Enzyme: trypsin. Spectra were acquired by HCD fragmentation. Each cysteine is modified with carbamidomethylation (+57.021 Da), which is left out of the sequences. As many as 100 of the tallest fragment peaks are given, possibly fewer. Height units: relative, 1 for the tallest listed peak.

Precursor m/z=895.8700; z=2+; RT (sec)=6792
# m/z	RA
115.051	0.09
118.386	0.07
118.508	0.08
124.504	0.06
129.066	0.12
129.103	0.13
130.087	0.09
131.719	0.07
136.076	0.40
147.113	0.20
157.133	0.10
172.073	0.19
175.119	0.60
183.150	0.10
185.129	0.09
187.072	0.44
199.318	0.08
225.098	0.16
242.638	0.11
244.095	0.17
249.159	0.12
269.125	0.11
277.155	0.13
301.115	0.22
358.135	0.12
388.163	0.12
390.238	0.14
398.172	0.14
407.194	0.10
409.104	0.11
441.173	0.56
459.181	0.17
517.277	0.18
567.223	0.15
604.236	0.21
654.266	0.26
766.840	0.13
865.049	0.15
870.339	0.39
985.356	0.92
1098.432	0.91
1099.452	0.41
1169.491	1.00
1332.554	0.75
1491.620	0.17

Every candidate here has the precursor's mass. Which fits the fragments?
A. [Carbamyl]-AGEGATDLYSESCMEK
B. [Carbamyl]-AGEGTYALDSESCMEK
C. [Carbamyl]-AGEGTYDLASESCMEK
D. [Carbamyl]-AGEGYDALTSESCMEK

B, namely [Carbamyl]-AGEGTYALDSESCMEK.

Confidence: confident, 99%
Ions assigned: [(115.051, "b1"), (129.103, "y1-H2O"), (130.087, "y1-NH3"), (136.076, "imm Y"), (147.113, "y1"), (157.133, "internal AL-CO"), (172.073, "b2"), (185.129, "internal AL"), (187.072, "internal GE"), (244.095, "internal GEG"), (301.115, "b3"), (358.135, "b4"), (407.194, "y3"), (441.173, "b5-H2O"), (459.181, "b5"), (567.223, "y4"), (604.236, "b6-H2O"), (654.266, "y5"), (870.339, "y7"), (985.356, "y8"), (1098.432, "y9"), (1169.491, "y10"), (1332.554, "y11")]